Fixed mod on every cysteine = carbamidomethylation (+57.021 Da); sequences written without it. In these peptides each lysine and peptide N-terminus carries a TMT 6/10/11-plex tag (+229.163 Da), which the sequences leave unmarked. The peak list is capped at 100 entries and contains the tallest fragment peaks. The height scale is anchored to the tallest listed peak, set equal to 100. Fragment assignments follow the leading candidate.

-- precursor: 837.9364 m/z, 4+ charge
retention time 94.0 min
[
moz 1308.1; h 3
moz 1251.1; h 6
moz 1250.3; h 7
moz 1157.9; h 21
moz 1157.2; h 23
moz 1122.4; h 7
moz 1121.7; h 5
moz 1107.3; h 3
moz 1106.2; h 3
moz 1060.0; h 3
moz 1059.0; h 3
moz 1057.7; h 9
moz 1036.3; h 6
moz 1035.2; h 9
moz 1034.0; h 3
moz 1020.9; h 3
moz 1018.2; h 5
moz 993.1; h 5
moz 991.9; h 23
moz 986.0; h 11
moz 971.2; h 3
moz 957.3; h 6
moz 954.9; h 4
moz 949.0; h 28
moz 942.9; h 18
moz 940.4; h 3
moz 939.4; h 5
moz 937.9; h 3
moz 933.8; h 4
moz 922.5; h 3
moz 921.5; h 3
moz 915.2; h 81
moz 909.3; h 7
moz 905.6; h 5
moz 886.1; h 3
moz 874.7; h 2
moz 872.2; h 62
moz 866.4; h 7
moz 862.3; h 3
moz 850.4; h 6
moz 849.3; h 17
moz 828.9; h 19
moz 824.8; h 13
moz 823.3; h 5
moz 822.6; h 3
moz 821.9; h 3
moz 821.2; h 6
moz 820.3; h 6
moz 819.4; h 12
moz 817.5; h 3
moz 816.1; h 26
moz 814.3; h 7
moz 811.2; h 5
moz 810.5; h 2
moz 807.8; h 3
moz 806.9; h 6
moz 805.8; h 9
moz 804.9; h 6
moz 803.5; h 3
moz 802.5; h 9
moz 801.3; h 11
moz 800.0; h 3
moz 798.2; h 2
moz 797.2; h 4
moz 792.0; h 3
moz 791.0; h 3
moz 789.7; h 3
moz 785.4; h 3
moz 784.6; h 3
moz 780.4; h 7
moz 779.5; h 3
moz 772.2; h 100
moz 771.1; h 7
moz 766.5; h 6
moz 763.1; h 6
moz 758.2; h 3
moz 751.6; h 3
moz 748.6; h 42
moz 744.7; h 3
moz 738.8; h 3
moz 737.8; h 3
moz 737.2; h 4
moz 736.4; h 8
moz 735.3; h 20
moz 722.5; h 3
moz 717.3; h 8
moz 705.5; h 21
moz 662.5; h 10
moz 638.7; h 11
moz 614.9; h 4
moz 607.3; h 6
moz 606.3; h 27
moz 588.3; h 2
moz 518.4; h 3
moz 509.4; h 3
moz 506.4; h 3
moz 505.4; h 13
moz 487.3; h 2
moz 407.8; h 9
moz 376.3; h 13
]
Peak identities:
y1: 376.3
b5(2+): 407.8
y2: 505.4
y2+i: 506.4
y3: 606.3
y3+i: 607.3
b13(3+): 638.7
b14(3+): 662.5
b15(3+): 705.5
y4: 735.3
y4+i: 736.4
b16(3+): 748.6
b17(3+): 772.2
b10(2+) or y12-H2O(2+): 801.3
b5: 814.3
y5: 849.3
y5+i: 850.4
b19(3+): 872.2
b20(3+): 915.2
b22(3+): 991.9
b15(2+): 1057.7
b17(2+): 1157.9
First choice: REPSDAKTEEQIAAEEAWNETEK (secure)
Calculated mass: 3347.7090 Da | Error: +2.2 ppm | Share of listed intensity explained: 54% | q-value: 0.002 | Source protein: Unconventional myosin-XVIIIa (MYO18A, Q92614) | Protein positions: 329-351 | Protein's organism: Homo sapiens | Neutral mass: 3347.716 Da | Residues the ladder does not order: R1-D5, A6-A13

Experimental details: The sample was prepared from Homo sapiens. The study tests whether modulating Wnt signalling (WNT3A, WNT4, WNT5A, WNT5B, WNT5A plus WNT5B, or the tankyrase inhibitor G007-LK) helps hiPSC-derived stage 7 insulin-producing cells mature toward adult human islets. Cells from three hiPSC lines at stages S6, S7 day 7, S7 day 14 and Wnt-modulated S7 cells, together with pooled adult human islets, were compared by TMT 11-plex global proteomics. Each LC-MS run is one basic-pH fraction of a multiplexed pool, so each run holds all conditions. Cells and islets lysed, FASP digestion, TMT 11-plex labelling, offline basic pH reversed-phase fractionation into 12 fractions; nanoLC (Accucore C18, 2.5 h gradient) on Orbitrap Fusion with multi-notch SPS-MS3 quantification. Conditions of this sample: run type: fraction series; material: hiPSC-derived pancreatic endocrine cells and adult pancreatic islets (mixed in TMT pool); extract: basic pH reversed-phase peptide fraction. Digestion of the proteins employed trypsin. Precursors were fragmented using CID; instrument: Orbitrap Fusion. MS2 resolution: low (0.5 m/z tolerance).